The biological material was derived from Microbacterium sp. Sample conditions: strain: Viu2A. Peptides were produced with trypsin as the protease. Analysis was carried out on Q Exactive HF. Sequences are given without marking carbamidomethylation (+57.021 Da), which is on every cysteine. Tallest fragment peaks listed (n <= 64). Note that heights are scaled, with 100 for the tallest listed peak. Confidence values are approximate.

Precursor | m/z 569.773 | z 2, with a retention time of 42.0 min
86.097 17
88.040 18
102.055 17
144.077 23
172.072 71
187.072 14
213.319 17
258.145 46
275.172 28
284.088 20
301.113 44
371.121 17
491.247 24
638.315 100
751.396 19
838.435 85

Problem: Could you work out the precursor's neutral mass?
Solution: Taking the proton mass 1.00728 off the m/z and then multiplying by 2 gives 1137.531 Da.

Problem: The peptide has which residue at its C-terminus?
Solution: Residue: lysine (K).

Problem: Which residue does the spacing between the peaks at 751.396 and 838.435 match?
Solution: The distance between the peaks is 87.039, which fits the residue mass of serine (S), 87.032.

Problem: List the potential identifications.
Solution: NGESIFTDQK
Match confidence: 99%

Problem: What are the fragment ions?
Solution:
  638.315 y5
  838.435 y7
  172.072 b2
  258.145 y2-NH3
  301.113 b3
  275.172 y2
  491.247 y4
  144.077 a2
  284.088 b3-NH3
  751.396 y6
  88.040 immonium D
  86.097 immonium L/I
  371.121 b4-NH3
  102.055 immonium E
  187.072 GE internal

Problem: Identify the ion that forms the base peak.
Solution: The ion observed at m/z 638.315 is y5. It represents the last 5 residues (FTDQK), charge 1+.

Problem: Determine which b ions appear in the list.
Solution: b2 and b3.

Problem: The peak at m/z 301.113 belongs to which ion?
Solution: m/z 301.113 = b3; the first 3 residues (NGE), charge 1+.